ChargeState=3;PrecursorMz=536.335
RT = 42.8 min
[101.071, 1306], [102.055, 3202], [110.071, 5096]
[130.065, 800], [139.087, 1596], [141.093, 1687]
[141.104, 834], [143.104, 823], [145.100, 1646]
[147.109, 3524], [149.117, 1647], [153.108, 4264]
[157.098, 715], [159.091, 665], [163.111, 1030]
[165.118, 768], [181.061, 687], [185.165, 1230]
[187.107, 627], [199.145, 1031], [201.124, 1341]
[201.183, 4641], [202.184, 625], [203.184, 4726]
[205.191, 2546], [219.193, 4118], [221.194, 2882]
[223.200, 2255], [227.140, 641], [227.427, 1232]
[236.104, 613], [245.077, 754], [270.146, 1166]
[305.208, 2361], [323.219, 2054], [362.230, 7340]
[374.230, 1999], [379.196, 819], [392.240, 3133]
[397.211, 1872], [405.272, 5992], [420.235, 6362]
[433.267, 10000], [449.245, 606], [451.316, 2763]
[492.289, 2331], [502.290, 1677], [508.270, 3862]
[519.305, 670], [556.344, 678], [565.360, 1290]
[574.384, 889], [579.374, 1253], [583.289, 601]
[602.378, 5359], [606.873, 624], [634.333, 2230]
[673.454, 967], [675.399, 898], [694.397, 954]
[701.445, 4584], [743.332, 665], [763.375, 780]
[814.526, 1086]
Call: (itraq8)-SPIVLVENK(itraq8)
Estimated confidence: very likely
Elemental formula: C59[13C]14H127N17[15N]2O20 | Bonds covered: 7 of 8 | Protein match: Protein prenyltransferase alpha subunit repeat containing 1 (PTAR1, A0A452DUD4) | Residues: 45-53 | Protein's organism: Capra hircus | Observed mass: 1605.983 Da | Order taken from the database: P2-I3
Assignments: imm(E) (102.055), whole tag (305.208), b1 (392.240), y1 (451.316), y2 (565.360), a3 (574.384), b3 (602.378), a4 (673.454), y3 (694.397), b4 (701.445), b5 (814.526)

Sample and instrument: Derived from Capra hircus. Recorded for this sample: strain: Anhui white goat; material: ovary; itraq mix: prepubertal and pubertal ovaries. Proteins were digested with trypsin. Run on Q Exactive HF.